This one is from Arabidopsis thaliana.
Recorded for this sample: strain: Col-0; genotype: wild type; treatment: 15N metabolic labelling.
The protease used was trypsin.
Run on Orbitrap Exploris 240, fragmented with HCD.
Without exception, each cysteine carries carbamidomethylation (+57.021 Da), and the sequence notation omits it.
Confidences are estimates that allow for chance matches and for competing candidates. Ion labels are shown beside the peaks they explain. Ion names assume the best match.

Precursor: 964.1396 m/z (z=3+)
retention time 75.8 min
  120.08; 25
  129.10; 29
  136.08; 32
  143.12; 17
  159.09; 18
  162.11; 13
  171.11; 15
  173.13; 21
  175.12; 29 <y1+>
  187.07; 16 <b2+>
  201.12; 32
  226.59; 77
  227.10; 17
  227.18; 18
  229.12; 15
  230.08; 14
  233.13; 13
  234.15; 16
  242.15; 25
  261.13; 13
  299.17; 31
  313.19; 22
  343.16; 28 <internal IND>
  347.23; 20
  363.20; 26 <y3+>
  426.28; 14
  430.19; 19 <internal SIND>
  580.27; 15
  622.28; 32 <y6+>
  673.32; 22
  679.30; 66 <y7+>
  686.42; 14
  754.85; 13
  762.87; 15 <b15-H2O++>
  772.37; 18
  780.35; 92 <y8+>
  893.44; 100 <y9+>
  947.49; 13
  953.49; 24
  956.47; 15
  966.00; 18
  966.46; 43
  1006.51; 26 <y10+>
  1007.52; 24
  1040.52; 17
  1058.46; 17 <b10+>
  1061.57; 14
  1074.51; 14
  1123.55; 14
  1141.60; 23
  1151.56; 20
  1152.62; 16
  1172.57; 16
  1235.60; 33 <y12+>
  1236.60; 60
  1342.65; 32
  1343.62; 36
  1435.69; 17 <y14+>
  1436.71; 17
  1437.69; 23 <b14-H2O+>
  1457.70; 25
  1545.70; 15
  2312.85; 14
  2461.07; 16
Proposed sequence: DAGPSMIRDDIGNISINDILTGGSDSTR - probable
PTMs: none
Monoisotopic mass: 2889.3774 Da
Precursor mass error: +6.8 ppm
Explained intensity: 34%
Cleavages seen: 11 of 27